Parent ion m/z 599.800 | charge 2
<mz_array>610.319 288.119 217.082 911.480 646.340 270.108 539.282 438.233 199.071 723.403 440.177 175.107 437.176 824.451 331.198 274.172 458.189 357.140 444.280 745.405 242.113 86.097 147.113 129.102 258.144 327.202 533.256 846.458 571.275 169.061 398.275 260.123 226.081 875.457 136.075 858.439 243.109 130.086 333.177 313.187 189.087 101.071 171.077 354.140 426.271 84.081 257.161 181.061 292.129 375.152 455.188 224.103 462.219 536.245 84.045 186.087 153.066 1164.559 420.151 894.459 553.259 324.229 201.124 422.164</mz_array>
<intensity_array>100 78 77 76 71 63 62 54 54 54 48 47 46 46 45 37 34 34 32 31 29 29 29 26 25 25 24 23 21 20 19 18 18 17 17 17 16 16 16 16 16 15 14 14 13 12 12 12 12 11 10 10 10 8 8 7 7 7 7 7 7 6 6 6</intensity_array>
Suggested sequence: [+27.9949]-STASTIATYQK 0.80
Fragment annotation: [(147.113, "y1"), (438.233, "y3"), (539.282, "y4"), (610.319, "y5"), (723.403, "y6"), (824.451, "y7"), (911.480, "y8"), (217.082, "b2"), (288.119, "b3"), (375.152, "b4"), (129.102, "y1-H2O"), (130.086, "y1-NH3"), (257.161, "y2-H2O"), (258.144, "y2-NH3"), (894.459, "y8-NH3"), (199.071, "b2-H2O"), (270.108, "b3-H2O"), (357.140, "b4-H2O"), (458.189, "b5-H2O"), (571.275, "b6-H2O"), (189.087, "a2"), (260.123, "a3"), (292.129, "int. YQ"), (84.045, "imm(Q-NH3)"), (84.081, "imm(K-NH3)"), (86.097, "imm(L/I)"), (101.071, "imm(Q)"), (136.075, "imm(Y)")]

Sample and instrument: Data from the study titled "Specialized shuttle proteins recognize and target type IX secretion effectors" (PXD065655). The sample analysed here came from Flavobacterium johnsoniae. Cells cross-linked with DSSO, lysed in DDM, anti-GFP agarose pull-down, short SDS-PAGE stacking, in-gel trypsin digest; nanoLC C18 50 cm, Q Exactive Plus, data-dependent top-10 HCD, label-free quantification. Sample details: strain: CJ1827 (streptomycin-resistant derivative of ATCC 17061); material: cell lysate; medium: Casitone Yeast Extract (CYE); extract: anti-GFP co-immunoprecipitation after DSSO cross-linking. Proteins were cut into peptides with trypsin. The measurements were made on Q Exactive Plus. The peak lists were processed by MaxQuant, which moves fragments of known charge to their 1+ m/z.